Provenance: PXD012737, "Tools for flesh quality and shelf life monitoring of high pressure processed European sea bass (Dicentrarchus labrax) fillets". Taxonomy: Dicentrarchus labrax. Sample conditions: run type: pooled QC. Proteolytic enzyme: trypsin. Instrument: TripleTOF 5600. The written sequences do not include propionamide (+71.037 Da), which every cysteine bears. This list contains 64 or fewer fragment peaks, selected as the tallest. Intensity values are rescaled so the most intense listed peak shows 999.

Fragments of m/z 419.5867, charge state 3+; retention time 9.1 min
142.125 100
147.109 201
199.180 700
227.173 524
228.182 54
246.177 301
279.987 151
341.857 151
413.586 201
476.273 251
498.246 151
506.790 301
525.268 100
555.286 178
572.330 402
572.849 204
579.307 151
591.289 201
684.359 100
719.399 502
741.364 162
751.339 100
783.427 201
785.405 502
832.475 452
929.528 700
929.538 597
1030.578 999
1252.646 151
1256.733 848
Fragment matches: {"y9": 1030.578, "a2": 199.180, "y8": 929.528, "b2": 227.173, "y6": 719.399, "y7": 832.475, "y10 2+": 572.330, "y2": 246.177, "y9-H2O 2+": 506.790, "y4": 476.273, "p-H2O 3+": 413.586, "y5": 591.289}
Putative peptide: IITPIKDTEVK [0.50] or IITPLKDTEVK [0.50]
The sequence fits with Ile and with Leu.